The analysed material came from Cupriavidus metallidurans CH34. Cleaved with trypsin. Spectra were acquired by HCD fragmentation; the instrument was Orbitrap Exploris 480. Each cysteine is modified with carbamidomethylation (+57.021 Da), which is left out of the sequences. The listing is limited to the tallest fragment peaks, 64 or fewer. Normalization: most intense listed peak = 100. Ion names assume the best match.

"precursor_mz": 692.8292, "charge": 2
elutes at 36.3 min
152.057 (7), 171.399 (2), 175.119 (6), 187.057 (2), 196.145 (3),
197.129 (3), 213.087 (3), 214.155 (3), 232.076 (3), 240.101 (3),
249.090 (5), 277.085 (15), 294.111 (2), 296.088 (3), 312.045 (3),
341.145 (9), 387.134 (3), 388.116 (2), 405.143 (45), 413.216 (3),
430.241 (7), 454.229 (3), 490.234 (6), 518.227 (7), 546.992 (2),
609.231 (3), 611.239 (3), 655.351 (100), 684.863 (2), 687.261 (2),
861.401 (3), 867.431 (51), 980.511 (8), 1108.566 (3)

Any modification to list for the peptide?
Yep: oxidation on M1.

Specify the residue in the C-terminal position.
Arginine (R)

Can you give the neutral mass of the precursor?
A neutral mass of 1383.644 Da follows from (m/z − 1.00728) × 2.

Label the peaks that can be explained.
175.119 y1+ +R, 430.241 y4+ +PAS, 655.351 y6+ +PQ, 867.431 y8+ +PD, 980.511 y9+ +I, 1108.566 y10+ +Q, 277.085 b2+ +M(+15.99)E, 405.143 b3+ +Q, 518.227 b4+ +I, 413.216 y4-NH3+, 213.087 b2-CH4SO+, 341.145 b3-CH4SO+, 387.134 b3-H2O+, 388.116 b3-NH3+, 454.229 b4-CH4SO+, 249.090 a2+, 490.234 a4+

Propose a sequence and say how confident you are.
1. M(+15.99)EQIPDPQPASR | near certain, 99%

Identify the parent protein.
Short-chain dehydrogenase/reductase (SDR) (Rmet_4948, Q1LDG6), residues 1 to 12.

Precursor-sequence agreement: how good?
Using the theoretical m/z of 692.8299, one obtains an error of -1.0 ppm.

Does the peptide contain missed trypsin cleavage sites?
None were missed.

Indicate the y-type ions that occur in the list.
y1, y4, y6, y8, y9 and y10.